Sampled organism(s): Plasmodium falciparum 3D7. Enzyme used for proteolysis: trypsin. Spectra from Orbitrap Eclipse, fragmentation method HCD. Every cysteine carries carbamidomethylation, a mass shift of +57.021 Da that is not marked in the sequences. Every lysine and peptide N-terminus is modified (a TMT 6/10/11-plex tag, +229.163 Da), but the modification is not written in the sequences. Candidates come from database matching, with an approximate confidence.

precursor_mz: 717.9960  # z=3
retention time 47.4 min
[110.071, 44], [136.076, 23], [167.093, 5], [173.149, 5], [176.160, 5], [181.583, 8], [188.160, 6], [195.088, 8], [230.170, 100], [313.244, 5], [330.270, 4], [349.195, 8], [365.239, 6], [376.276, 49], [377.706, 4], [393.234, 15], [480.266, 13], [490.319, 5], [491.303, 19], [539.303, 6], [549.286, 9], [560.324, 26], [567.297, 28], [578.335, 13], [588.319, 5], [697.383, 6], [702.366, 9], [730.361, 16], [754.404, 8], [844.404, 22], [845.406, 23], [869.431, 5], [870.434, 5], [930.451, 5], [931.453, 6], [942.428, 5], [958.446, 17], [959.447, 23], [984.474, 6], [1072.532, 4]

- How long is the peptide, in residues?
  Its length is 14 residues.

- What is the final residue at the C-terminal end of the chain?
  K (lysine).

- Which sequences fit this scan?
  - YSSYNNLNDGHS[Phospho]DK - 99%

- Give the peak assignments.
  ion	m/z
imm. H	110.071
imm. Y	136.076
internal GH-CO	167.093
internal GH	195.088
intact tag	230.170
y4-H3PO4 2+	349.195
a1	365.239
y1	376.276
y5-H3PO4 2+	377.706
b1	393.234
b2	480.266
y2	491.303
a3	539.303
b3-H2O	549.286
y3-H3PO4	560.324
b3	567.297
y4-H3PO4	697.383
a4	702.366
b4	730.361
y5-H3PO4	754.404
b5	844.404
b5 13C	845.406
y6-H3PO4	869.431
y6-H3PO4 13C	870.434
a6	930.451
a6 13C	931.453
b6	958.446

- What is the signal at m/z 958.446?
  The peak at m/z 958.446 belongs to b6, i.e. the first 6 residues (YSSYNN), charge 1+.